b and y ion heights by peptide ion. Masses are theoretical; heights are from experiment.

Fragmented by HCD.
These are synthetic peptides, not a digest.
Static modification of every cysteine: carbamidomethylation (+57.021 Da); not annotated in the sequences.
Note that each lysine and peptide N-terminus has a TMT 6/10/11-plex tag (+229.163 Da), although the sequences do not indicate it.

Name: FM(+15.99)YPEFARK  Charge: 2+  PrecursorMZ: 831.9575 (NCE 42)
375.745|5 [y4++] 376.276|80 [y1] 377.239|100 [b1]
488.793|13 [y6++] 524.274|14 [b2] 532.377|8 [y2]
570.324|16 [y7++] 603.414|6 [y3] 644.323|3 [b8++]
687.337|4 [b3] 750.482|30 [y4] 879.525|5 [y5]
976.578|45 [y6] 1139.641|20 [y7] 1286.677|3 [y8]

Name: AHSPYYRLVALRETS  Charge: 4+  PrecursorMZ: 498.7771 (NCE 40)
106.050|8 [y1] 207.098|6 [y2] 219.637|75 [b2++]
263.153|20 [b3++] 301.207|100 [b1] 438.266|86 [b2]
463.261|3 [b10+++] 489.937|7 [y12+++] 492.241|6 [y4]
522.812|5 [y9++] 525.298|17 [b3] 604.343|38 [y10++]
605.325|16 [y5] 676.362|30 [y6] 685.875|76 [y11++]
734.401|74 [y12++] 775.431|14 [y7] 777.917|13 [y13++]
888.515|12 [y8]

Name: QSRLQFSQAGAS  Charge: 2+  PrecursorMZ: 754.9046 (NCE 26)
234.108|1 [y3] 358.229|3 [b1] 433.204|3 [y5]
520.236|4 [y6] 538.806|4 [b7++] 601.362|4 [b3]
602.835|30 [b8++] 638.354|39 [b9++] 666.865|48 [b10++]
702.383|100 [b11++] 842.505|6 [b5] 989.573|6 [b6]
1076.605|6 [b7] 1151.580|9 [y11] 1204.664|9 [b8]

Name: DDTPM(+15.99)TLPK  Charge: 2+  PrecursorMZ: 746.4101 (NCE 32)
345.197|16 [b1] 376.276|5 [y1] 460.224|70 [b2]
466.278|3 [y6++] 473.328|100 [y2] 561.272|44 [b3]
586.413|16 [y3] 658.325|1 [b4] 687.460|9 [y4]
805.360|4 [b5] 834.496|1 [y5] 906.408|8 [b6]
931.548|19 [y6] 1019.492|21 [b7] 1032.596|15 [y7]
1147.623|3 [y8]

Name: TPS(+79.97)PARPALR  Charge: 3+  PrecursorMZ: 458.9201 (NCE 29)
175.119|15 [y1] 228.650|3 [y4++] 288.203|2 [y2]
306.701|4 [y5++] 331.218|8 [b1] 342.219|1 [y6++]
390.746|100 [y7++] 456.293|19 [y4] 460.234|5 [b6++]
522.771|1 [y9++] 544.279|1 [b8++] 595.269|2 [b3]
600.821|2 [b9++]

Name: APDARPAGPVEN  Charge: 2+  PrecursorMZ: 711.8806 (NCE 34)
133.061|2 [y1] 262.103|4 [y2] 301.207|86 [b1]
458.225|5 [y4] 483.272|4 [b8++] 513.287|100 [b3]
515.246|3 [y5] 531.798|2 [b9++] 581.333|6 [b10++]
584.324|3 [b4] 645.854|31 [b11++] 683.336|12 [y7]
740.425|7 [b5] 910.474|72 [y9] 1122.554|35 [y11]

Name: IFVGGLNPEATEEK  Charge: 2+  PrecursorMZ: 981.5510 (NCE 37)
343.254|94 [b1] 376.276|53 [y1] 490.323|100 [b2]
505.318|36 [y2] 516.774|2 [y7++] 589.391|48 [b3]
634.361|22 [y3] 646.413|25 [b4] 703.434|45 [b5]
735.409|30 [y4] 806.446|33 [y5] 816.518|33 [b6]
930.561|58 [b7] 935.488|6 [y6] 1027.614|1 [b8]
1032.541|78 [y7] 1146.584|19 [y8] 1156.656|11 [b9]
1227.693|6 [b10] 1259.668|4 [y9] 1316.690|8 [y10]
1328.741|3 [b11] 1373.711|25 [y11] 1457.784|3 [b12]
1472.779|10 [y12] 1586.826|3 [b13] 1619.848|13 [y13]

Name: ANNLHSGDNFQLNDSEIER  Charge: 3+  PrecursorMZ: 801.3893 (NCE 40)
175.119|28 [y1] 301.207|9 [b1] 304.162|5 [y2]
390.222|13 [b5++] 415.250|21 [b2] 417.246|12 [y3]
433.738|12 [b6++] 462.248|4 [b7++] 519.762|15 [b8++]
529.293|100 [b3] 546.288|3 [y4] 576.783|15 [b9++]
633.320|42 [y5] 642.377|71 [b4] 650.318|7 [b10++]
714.347|2 [b11++] 748.347|8 [y6] 779.436|11 [b5]
862.390|15 [y7] 866.468|2 [b6] 975.474|17 [y8]
1038.517|2 [b8] 1103.533|7 [y9] 1152.560|1 [b9]
1250.601|5 [y10] 1364.644|5 [y11] 1536.693|3 [y13]
1623.724|4 [y14]